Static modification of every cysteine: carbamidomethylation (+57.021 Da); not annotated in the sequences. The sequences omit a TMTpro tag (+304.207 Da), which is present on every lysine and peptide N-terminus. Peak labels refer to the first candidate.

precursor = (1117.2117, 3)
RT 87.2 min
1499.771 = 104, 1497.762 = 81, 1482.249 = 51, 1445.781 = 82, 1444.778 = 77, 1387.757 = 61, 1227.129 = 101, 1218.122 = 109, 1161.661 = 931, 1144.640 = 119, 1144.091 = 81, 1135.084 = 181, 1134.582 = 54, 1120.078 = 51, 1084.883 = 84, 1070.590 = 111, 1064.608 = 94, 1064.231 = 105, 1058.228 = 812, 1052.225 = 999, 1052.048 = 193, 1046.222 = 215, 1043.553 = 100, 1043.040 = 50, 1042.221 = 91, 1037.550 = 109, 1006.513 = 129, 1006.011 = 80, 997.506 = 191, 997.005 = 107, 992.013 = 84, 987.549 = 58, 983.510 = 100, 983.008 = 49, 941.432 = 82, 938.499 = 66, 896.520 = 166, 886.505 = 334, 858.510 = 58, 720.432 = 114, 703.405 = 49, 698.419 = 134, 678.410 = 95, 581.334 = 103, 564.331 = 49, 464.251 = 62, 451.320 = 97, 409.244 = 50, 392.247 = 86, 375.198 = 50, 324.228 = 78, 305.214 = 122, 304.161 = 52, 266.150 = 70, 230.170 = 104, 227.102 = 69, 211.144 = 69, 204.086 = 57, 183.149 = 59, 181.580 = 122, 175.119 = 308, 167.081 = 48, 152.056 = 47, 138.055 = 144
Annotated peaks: 175.119: y1; 304.161: y2; 375.198: y3; 698.419: y6; 896.520: y8; 1064.608: y10; 1161.661: y11; 581.334: y11^2+; 1387.757: y13; 1444.778: y14; 938.499: y18^2+; 392.247: b1; 564.331: b3; 720.432: b4; 409.244: b5^2+; 1144.640: y11-NH3; 1043.040: y20-NH3^2+; 1134.582: y22-H3PO4^2+; 703.405: b4-NH3; 886.505: b6-H3PO4; 266.150: int(PPA); 324.228: int(PLL); 464.251: int(PPAPT); 305.214: whole tag; 1445.781: y14 isotope
Ranking:
1. SATRPS[+79.9663]PS[+79.9663]PERSSTGPEPPAPTPLLAER (confidence 35%)
2. SATRPS[+79.9663]PSPERS[+79.9663]STGPEPPAPTPLLAER (confidence 20%)
3. SATRPS[+79.9663]PSPERSST[+79.9663]GPEPPAPTPLLAER (confidence 15%)
4. SATRPS[+79.9663]PSPERSS[+79.9663]TGPEPPAPTPLLAER (confidence 15%)
Too few site-determining ions to place the modification firmly.
Protein's organism: Homo sapiens; Observed mass: 3348.613 Da

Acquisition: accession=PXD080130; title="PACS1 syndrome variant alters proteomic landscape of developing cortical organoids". organism=Homo sapiens. Sample details: material: cortical organoids. Digestion protease: trypsin. Acquisition details: instrument Orbitrap Fusion Lumos, fragmentation HCD.